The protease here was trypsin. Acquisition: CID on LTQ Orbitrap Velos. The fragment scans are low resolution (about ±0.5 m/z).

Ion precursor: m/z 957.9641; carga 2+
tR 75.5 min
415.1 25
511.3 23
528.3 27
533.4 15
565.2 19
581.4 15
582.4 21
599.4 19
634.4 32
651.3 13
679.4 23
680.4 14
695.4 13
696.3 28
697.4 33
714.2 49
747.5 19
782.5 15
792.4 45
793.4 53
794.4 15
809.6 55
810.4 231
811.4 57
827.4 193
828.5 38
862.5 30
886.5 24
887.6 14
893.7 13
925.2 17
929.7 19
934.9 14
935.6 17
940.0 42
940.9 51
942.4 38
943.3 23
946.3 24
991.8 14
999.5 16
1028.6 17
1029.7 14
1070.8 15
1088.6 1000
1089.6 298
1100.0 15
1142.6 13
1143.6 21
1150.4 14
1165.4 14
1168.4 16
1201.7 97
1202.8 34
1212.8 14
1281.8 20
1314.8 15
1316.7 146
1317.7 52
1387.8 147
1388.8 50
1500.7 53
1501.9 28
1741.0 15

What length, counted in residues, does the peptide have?
It has 17 residues.

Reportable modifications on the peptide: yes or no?
Negative.

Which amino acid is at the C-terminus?
The residue is arginine (R).

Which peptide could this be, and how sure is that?
DNNALADIPEDLTNLMR
P(correct): 99%

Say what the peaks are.
b4 at 415.1, b5-NH3 at 511.3, b5 at 528.3, b6-NH3 at 582.4, y5 at 634.4, b7-H2O at 696.3, b7-NH3 at 697.4, b7 at 714.2, y6 at 747.5, b8-H2O at 809.6, b8-NH3 at 810.4, b8-NH3 13C at 811.4, b8 at 827.4, b8 13C at 828.5, y7 at 862.5, y9 at 1088.6, y9 13C at 1089.6, y10 at 1201.7, y10 13C at 1202.8, y11 at 1316.7, y11 13C at 1317.7, y12 at 1387.8, y12 13C at 1388.8, y13 at 1500.7, y13 13C at 1501.9

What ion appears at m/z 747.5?
For m/z 747.5, the assignment is y6: the last 6 residues (LTNLMR), charge 1+.

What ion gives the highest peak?
Assignment for m/z 1088.6: y9, i.e. the last 9 residues (PEDLTNLMR), charge 1+.